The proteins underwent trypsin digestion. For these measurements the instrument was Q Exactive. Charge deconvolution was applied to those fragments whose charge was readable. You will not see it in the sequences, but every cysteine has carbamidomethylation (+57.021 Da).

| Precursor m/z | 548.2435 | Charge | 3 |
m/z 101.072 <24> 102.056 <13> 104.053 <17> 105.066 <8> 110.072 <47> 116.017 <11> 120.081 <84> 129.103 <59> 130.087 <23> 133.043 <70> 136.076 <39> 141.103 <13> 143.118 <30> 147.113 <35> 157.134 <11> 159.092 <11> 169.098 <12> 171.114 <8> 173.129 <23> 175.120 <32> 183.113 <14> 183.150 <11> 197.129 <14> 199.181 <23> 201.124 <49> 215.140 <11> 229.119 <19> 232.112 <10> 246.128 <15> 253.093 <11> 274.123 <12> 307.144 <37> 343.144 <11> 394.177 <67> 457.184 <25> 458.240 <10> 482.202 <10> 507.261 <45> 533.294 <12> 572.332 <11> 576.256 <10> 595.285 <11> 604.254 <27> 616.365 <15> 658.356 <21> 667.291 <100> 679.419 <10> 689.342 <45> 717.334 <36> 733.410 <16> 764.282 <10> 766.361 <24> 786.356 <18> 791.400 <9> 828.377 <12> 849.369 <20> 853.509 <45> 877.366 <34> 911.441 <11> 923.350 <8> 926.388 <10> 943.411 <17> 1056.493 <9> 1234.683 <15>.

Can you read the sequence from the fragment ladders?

Since the precursor at m/z 548.2435 has charge 3+, its neutral mass is 1641.709 Da.

y-ion ladder, read starting at the C-terminus, from H2O plus a proton (19.018):
y1 147.113: +128.095 = K
y2 307.144: +160.031 = C(+57.02)
y3 394.177: +87.033 = S
y4 507.261: +113.084 = L/I
y5 667.291: +160.030 = C(+57.02)
y6 766.361: +99.070 = V
y7 926.388: +160.027 = C(+57.02)
Subtract the last y ion from the whole peptide (MH+): 716.33 = a stretch of undetermined residues

b series, read from the N-terminus, beginning at a proton (1.007):
b 457.184: +456.177 = a stretch of undetermined residues
b 604.254: +147.070 = F
b 717.334: +113.080 = L/I
b 877.366: +160.032 = C(+57.02)

These singly charged ions give only part of the sequence: (456.177 Da)FLCVCLSCK. L is written for L/I.

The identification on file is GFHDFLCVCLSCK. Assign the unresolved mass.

456.177: GFHD, 456.176 by calculation
Total: 1641.710 Da calculated, 1641.709 Da from the precursor.

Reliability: 99%
Labelled peaks:
667.29,y5
120.08,imm F
133.04,imm C(cam)
394.18,y3
129.10,y1-H2O
110.07,imm H
507.26,y4
689.34,a6
307.14,y2
717.33,b6
147.11,y1
877.37,b7
604.25,b5
457.18,b4
766.36,y6
130.09,y1-NH3
849.37,a7
576.26,a5
926.39,y7